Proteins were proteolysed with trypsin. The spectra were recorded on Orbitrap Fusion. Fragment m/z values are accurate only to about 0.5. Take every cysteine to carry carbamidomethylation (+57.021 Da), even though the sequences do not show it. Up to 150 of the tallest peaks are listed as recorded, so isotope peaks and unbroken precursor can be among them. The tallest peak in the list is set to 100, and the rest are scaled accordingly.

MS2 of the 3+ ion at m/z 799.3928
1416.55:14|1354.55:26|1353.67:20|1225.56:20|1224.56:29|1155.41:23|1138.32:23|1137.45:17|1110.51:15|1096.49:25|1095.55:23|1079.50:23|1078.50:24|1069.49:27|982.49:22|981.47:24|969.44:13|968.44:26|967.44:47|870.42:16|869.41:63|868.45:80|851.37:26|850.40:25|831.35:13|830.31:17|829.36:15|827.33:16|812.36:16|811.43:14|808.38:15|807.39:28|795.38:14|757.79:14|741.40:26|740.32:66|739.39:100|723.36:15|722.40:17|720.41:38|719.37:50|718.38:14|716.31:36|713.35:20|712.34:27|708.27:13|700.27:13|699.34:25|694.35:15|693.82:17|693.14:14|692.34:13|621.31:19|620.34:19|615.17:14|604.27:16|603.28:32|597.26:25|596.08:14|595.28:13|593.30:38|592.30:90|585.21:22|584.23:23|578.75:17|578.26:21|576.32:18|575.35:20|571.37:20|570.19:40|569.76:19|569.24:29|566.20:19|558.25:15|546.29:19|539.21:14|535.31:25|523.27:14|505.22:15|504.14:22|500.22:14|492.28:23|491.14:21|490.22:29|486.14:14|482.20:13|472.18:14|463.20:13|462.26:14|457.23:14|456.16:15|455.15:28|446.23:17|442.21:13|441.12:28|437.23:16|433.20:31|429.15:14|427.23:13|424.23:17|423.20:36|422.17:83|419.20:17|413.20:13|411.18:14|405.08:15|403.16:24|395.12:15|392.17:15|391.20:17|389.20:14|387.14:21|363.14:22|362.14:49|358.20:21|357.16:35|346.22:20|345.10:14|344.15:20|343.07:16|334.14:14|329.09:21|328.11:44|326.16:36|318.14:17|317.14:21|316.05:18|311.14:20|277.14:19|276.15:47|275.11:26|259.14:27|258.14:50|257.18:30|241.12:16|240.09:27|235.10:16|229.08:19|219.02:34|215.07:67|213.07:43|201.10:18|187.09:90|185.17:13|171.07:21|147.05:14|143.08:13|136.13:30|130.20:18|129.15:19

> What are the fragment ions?
147.05: y1 | 275.11: y2 | 422.17: y3 | 535.31: y4 | 592.30: y5 | 739.39: y6 | 868.45: y7 | 967.44: y8 | 1095.55: y9 | 1224.56: y10 | 1353.67: y11 | 215.07: b2 | 362.14: b3 | 433.20: b4 | 490.22: b5 | 603.28: b6 | 718.38: b7 | 829.36: b15(2+) | 257.18: y2-H2O | 258.14: y2-NH3 | 722.40: y6-NH3 | 850.40: y7-H2O | 851.37: y7-NH3 | 1078.50: y9-NH3 | 344.15: b3-H2O | 472.18: b5-H2O | 187.09: a2 | 334.14: a3 | 593.30: y5 isotope | 604.27: b6 isotope | 968.44: y8 isotope | 1225.56: y10 isotope

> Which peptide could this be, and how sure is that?
DVFAGIDPDLEEQVEFGLFQK
Confidence: high
Close rivals: nothing close

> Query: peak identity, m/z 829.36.
You are looking at b15(2+) at m/z 829.36, which corresponds to the first 15 residues (DVFAGIDPDLEEQVE), charge 2+.

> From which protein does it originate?
Photosystem II CP47 reaction center protein (psbB, Q10VU0), residues 477 to 497.

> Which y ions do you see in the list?
y1, y2, y3, y4, y5, y6, y7, y8, y9, y10 and y11.

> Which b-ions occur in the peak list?
b2, b3, b4, b5, b6, b7 and b15.